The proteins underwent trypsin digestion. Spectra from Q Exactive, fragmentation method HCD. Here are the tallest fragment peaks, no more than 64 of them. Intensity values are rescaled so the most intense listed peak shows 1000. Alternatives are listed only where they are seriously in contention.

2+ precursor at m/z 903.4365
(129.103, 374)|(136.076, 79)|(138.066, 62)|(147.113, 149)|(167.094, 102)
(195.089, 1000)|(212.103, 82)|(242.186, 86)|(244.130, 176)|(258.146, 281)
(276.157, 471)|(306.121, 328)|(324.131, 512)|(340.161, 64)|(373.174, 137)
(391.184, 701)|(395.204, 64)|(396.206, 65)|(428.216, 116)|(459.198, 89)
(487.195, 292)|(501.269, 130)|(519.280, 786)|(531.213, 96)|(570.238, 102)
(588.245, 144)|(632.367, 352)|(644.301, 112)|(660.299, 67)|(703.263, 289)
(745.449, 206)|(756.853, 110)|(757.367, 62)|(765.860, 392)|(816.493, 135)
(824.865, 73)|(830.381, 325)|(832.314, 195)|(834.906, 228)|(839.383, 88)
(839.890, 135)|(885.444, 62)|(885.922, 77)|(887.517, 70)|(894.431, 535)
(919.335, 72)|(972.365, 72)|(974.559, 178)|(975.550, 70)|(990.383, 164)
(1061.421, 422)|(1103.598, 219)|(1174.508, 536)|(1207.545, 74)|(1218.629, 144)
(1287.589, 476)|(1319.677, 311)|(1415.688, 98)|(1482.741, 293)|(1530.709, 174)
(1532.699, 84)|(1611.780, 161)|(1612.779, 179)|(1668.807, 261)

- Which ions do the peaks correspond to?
  129.103 (y1-H2O), 136.076 (imm. Y), 147.113 (y1), 167.094 (a2), 195.089 (b2), 242.186 (internal-IK), 244.130 (internal-KD), 258.146 (y2-H2O), 276.157 (y2), 306.121 (b3-H2O), 324.131 (b3), 373.174 (y3-H2O), 391.184 (y3), 459.198 (a4), 487.195 (b4), 501.269 (y4-H2O), 519.280 (y4), 531.213 (b10(2+)), 570.238 (b5-H2O), 588.245 (b5), 632.367 (y5), 644.301 (b12(2+)), 745.449 (y6), 756.853 (b14-H2O(2+)), 765.860 (b14(2+)), 816.493 (y7), 830.381 (b15(2+)), 832.314 (b7), 834.906 (y15(2+)), 887.517 (y8), 894.431 (precursor-H2O(2+)), 972.365 (b9-H2O), 974.559 (y9), 990.383 (b9), 1061.421 (b10), 1103.598 (y10), 1174.508 (b11), 1218.629 (y11), 1287.589 (b12), 1319.677 (y12), 1415.688 (b13), 1482.741 (y13), 1530.709 (b14), 1611.780 (y14), 1612.779 (y14 isotope), 1668.807 (y15)

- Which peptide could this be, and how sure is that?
  * HGEYTDESAALIKDEK (0.99)

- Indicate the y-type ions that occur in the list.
  y1, y2, y3, y4, y5, y6, y7, y8, y9, y10, y11, y12, y13, y14 and y15.